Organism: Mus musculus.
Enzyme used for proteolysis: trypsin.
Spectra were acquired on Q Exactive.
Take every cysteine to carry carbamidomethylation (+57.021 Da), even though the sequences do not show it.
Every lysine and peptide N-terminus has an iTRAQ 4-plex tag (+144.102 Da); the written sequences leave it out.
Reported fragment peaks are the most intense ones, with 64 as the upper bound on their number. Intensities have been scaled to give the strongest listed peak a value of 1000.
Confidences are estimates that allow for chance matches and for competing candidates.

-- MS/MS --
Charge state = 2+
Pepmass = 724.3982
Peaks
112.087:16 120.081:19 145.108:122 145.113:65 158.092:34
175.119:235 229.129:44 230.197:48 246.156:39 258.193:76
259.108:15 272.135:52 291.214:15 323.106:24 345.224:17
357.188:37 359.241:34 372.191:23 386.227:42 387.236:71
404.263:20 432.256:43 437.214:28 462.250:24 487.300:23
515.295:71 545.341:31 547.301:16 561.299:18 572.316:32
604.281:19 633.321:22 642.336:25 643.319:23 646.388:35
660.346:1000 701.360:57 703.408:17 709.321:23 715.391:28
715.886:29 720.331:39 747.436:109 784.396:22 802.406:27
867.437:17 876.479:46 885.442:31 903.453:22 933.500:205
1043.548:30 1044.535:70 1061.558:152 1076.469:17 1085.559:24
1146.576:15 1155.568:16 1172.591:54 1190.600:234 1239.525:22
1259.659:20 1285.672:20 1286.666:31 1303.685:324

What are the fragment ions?
imm. R-17 (112.087), cleaved tag (145.108), y1-17 (158.092), y1 (175.119), y2-17 (229.129), a1 (230.197), y2 (246.156), b1 (258.193), y3 (345.224), a2 (359.241), b2 (387.236), y4 (432.256), a3 (487.300), b3 (515.295), y5 (545.341), b4 (572.316), y6 (646.388), b5 (701.360), p-18^2 (715.391), p-17^2 (715.886), y7 (747.436), b6-18 (784.396), b6 (802.406), y8 (876.479), b7-18 (885.442), b7 (903.453), y9 (933.500), y10-18 (1043.548), y10-17 (1044.535), y10 (1061.558), b9-18 (1085.559), y11-18 (1172.591), y11 (1190.600)

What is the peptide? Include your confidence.
LEQGETTLSVAR (firm)

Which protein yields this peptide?
Oxaloacetate tautomerase Fahd2a, mitochondrial (Fahd2a, Q3TC72), residues 70 to 81.

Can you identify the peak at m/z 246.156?
The m/z 246.156 peak is y2, meaning the last 2 residues (AR), charge 1+.

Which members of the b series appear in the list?
b1, b2, b3, b4, b5, b6 and b7.

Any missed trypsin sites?
No.